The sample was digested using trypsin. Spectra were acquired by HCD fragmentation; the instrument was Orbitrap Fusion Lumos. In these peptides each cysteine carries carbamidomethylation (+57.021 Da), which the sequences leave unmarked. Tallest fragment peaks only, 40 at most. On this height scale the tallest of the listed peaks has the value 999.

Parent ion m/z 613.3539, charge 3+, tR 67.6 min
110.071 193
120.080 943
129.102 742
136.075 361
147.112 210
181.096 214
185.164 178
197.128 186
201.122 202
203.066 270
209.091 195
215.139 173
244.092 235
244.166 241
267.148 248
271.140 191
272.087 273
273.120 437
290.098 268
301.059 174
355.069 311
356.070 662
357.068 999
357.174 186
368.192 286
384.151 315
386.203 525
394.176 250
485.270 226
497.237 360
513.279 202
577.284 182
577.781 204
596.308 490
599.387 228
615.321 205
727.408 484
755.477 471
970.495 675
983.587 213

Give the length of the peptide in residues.
It has 16 residues.

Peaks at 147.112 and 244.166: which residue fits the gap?
The gap is 97.054, which matches proline (P), residue mass 97.053.

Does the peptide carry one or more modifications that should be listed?
No, there is none to report.

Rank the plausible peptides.
RVEQTLQDLGVNLKPK
Chance of being right: 99%

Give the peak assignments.
  120.080 b2-NH3^2
  129.102 y1-H2O
  147.112 y1
  244.166 y2
  271.140 GVN internal
  357.174 VEQ internal
  368.192 b3-NH3
  513.279 b4
  599.387 y5
  727.408 b6
  755.477 y7
  970.495 b8
  983.587 y9

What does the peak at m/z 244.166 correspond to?
Ion: y2. m/z: 244.166. Corresponds to the last 2 residues (PK), charge 1+.